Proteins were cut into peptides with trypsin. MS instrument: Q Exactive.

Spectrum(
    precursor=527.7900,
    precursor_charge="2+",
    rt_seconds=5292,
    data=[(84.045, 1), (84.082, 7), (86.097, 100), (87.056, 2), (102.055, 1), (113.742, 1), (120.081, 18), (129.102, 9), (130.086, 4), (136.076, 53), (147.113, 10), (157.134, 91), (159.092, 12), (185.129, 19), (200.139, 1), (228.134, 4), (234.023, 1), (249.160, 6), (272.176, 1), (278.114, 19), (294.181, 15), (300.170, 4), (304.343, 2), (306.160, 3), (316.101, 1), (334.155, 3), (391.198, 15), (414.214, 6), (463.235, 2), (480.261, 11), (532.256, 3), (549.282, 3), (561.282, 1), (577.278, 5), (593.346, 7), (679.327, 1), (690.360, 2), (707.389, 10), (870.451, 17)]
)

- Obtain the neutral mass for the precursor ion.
  The m/z less the proton mass (1.00728), all multiplied by 2, is 1053.565 Da.

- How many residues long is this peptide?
  It contains 8 residues.

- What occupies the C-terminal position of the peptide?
  Lysine (K).

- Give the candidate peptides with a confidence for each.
  ALYNLWFK [99%]

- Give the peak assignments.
  immonium K-NH3 (84.08), immonium L/I (86.10), immonium N (87.06), immonium F (120.08), y1-H2O+ (129.10), y1-NH3+ (130.09), immonium Y (136.08), y1+ (147.11), a2+ (157.13), immonium W (159.09), b2+ (185.13), NL-CO internal (200.14), NL internal (228.13), LW-CO internal (272.18), YN internal (278.11), y2+ (294.18), LW internal (300.17), WF-CO internal (306.16), WF internal (334.16), LYN internal (391.20), NLW internal (414.21), y3-NH3+ (463.24), y3+ (480.26), NLWF internal (561.28), YNLW internal (577.28), y4+ (593.35), y5-NH3+ (690.36), y5+ (707.39), y6+ (870.45)

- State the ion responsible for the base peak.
  You are looking at immonium L/I at m/z 86.097, which corresponds to the immonium ion of leucine or isoleucine.

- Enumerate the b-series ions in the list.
  b2.

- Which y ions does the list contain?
  y1, y2, y3, y4, y5 and y6.